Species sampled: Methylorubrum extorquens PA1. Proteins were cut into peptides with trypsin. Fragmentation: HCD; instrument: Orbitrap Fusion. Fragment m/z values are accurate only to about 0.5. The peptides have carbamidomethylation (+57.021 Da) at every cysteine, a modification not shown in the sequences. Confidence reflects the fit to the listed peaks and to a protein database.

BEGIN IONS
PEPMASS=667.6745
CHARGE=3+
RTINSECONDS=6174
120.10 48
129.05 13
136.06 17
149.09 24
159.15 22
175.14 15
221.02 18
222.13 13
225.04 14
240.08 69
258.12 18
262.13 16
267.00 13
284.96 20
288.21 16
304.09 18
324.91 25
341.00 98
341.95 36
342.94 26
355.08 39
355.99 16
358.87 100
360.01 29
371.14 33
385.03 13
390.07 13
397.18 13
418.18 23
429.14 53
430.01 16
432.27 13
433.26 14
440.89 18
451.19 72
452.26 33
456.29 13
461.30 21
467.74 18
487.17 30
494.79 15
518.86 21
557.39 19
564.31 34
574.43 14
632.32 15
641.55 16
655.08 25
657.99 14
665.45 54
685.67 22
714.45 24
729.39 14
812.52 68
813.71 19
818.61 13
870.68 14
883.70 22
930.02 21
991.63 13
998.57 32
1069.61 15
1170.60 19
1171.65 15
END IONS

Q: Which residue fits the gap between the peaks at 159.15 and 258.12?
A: Difference 98.97, in line with valine (V) (residue mass 99.07).

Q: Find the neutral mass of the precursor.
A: 2000.002 Da, calculated as (m/z − 1.00728) × 3.

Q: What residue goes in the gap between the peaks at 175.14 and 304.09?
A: The observed gap, 128.95, agrees with the residue mass of glutamate (E), 129.04.

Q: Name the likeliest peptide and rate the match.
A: GTVIGGFAGATADAFTLFER - 0.99

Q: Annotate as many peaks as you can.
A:
120.10 Imm-F
159.15 b2
175.14 y1
258.12 b3
304.09 y2
433.26 y3-H2O
451.19 y3
564.31 y4
632.32 b7
665.45 y5
685.67 y13++
812.52 y6
813.71 y6 isotope
998.57 y8
1069.61 y9
1170.60 y10

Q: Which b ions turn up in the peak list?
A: b2, b3 and b7.

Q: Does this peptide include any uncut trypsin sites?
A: No missed sites.